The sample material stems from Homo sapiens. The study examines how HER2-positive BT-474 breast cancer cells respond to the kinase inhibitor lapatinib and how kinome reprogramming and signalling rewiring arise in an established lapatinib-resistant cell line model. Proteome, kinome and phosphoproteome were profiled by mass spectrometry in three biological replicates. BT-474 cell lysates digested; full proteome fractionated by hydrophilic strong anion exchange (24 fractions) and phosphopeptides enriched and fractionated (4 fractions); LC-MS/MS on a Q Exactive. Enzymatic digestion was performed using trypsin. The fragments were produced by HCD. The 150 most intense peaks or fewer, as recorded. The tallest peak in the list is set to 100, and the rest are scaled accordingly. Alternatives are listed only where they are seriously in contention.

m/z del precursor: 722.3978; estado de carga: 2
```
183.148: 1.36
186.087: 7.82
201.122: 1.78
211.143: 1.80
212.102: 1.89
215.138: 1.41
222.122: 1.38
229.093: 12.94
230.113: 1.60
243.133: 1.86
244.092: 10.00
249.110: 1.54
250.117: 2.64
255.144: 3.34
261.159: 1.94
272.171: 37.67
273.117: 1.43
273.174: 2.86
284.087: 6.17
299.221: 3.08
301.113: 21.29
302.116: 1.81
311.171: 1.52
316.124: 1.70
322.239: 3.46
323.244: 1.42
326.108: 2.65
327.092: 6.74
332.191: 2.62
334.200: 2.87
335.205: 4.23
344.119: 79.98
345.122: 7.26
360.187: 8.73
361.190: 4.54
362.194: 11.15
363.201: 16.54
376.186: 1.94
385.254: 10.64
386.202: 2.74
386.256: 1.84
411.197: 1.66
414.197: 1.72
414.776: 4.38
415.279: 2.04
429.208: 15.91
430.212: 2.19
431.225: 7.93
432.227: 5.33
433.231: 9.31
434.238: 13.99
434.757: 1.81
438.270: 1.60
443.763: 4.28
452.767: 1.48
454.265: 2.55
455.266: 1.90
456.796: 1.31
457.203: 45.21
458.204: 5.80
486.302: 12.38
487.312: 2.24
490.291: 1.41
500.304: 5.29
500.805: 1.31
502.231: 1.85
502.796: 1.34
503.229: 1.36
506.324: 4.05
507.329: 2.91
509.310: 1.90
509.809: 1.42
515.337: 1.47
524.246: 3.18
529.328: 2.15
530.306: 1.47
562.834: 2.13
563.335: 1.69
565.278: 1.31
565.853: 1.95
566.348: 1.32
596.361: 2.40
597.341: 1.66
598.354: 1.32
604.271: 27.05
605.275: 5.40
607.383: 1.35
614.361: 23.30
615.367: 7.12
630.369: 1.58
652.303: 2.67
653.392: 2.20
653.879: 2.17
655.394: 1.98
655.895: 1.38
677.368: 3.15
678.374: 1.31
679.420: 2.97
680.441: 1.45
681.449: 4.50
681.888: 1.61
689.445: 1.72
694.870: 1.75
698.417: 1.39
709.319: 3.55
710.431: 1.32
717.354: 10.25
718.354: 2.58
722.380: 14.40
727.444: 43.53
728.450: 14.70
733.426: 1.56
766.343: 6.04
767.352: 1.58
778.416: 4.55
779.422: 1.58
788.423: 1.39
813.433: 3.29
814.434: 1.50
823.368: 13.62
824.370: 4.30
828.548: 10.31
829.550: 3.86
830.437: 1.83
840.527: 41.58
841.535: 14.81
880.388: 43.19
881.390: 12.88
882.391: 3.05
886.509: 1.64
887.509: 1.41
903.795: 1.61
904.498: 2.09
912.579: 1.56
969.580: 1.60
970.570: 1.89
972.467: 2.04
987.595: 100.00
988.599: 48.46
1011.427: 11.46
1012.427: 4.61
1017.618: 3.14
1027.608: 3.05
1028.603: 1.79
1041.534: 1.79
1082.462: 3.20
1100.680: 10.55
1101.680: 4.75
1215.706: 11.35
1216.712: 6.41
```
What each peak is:
272.171	y(2) +PR
385.254	y(3) +I
486.302	y(4) +T
614.361	y(5) +Q
727.444	y(6) +I
840.527	y(7) +I
987.595	y(8) +F
1100.680	y(9) +I
1215.706	y(10) +D
229.093	b(2) +(carb)-GQ
344.119	b(3) +D
457.203	b(4) +I
604.271	b(5) +F
717.354	b(6) +I
830.437	b(7) +I
255.144	y(2)-NH3
969.580	y(8)-H2O
970.570	y(8)-NH3
326.108	b(3)-H2O
327.092	b(3)-NH3
1041.534	b(9)-H2O
316.124	a(3)
429.208	a(4)
183.148	internal IP-CO
211.143	internal IP
212.102	internal QT-H2O
215.138	internal TI
230.113	internal QT
244.092	internal QD
261.159	internal IF
376.186	internal DIF
273.174	y(2) isotope
345.122	b(3) isotope
386.256	y(3) isotope
430.212	a(4) isotope
458.204	b(4) isotope
605.275	b(5) isotope
615.367	y(5) isotope
718.354	b(6) isotope
728.450	y(6) isotope
841.535	y(7) isotope
988.599	y(8) isotope
1101.680	y(9) isotope
1216.712	y(10) isotope
Sequences that fit:
1) (carb)-GQDIFIIQTIPR - 99%
Elemental formula: C65H106N18O19
Calculated monoisotopic mass: 1442.7882 Da
Precursor error: -4.9 ppm
Intensity explained: 61%
Bonds covered: 9 of 11
Protein: Phosphoribosyl pyrophosphate synthase-associated protein 1 (PRPSAP1, Q14558)
Residues the ladder does not order: G1-Q2, P11-R12